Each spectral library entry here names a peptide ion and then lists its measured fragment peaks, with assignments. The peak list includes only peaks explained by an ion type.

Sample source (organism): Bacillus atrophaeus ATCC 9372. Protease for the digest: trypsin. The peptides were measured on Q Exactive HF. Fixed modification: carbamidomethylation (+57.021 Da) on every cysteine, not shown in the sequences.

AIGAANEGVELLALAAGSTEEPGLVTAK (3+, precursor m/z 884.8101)
185.128 19 b2
242.150 12 b3
268.164 9 int PGL
313.185 7 b4
319.197 36 y3
367.234 9 int PGLV
418.265 18 y4
627.305 8 b7
685.424 100 y7
814.468 25 y8
912.443 29 b10
943.507 30 y9
1008.501 13 b11-NH3
1025.527 59 b11
1044.555 24 y10
1131.586 24 y11
1138.607 21 b12
1188.609 69 y12
1192.629 12 b13-NH3
1209.647 46 b13
1259.644 33 y13
Certainty: 0.99

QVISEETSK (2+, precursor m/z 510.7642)
84.081 38 immonium K-NH3
86.097 100 immonium L/I
129.102 33 y1-H2O
147.113 39 y1
183.114 16 int IS-H2O
200.139 32 a2
201.123 17 int IS
210.123 24 b2-H2O
335.192 19 y3
464.240 18 y4
501.757 62 p-H2O++
680.305 96 y6
793.399 49 y7
Certainty: 0.99